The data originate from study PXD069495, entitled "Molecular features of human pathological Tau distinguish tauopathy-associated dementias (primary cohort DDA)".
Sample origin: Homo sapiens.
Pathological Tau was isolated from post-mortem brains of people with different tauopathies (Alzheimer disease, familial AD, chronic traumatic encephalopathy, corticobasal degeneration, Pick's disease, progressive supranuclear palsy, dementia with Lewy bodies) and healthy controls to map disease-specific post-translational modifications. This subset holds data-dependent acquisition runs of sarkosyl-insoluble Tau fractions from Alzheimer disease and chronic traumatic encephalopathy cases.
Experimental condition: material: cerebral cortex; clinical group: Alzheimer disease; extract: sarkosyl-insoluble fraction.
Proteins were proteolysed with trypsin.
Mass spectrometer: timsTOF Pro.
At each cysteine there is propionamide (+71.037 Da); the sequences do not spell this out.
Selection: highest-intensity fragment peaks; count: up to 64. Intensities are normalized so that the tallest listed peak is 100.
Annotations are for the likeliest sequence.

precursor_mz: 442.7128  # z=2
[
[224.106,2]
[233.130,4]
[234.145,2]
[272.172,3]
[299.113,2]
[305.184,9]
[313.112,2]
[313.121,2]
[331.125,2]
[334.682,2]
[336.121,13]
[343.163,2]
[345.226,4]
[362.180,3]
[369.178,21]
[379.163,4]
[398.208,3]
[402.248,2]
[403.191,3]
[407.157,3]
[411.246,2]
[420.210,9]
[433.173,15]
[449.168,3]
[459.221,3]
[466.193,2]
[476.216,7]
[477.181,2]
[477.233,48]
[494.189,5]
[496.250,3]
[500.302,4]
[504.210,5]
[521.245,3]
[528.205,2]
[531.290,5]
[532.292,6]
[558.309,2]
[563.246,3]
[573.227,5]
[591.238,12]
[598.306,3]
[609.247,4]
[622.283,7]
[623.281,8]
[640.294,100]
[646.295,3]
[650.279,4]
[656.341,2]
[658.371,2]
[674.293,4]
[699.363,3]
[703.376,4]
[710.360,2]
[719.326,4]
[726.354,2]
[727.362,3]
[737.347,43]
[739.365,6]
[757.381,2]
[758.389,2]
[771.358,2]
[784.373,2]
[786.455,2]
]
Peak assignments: 234.145 (y2), 305.184 (y3), 331.125 (internal GDAS), 336.121 (internal YGD), 369.178 (y7^2), 407.157 (internal YGDA), 420.210 (y4), 433.173 (internal PYGD), 459.221 (y5-H2O), 477.233 (y5), 504.210 (internal PYGDA), 622.283 (y6-H2O), 640.294 (y6), 719.326 (y7-H2O), 737.347 (y7)
First choice: FPYGDASK (0.99)
PTMs: none | Molecular formula: C41H57N9O13 | Precursor error: +3.9 ppm | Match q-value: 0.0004 | Cleavage: one end was not made by the enzyme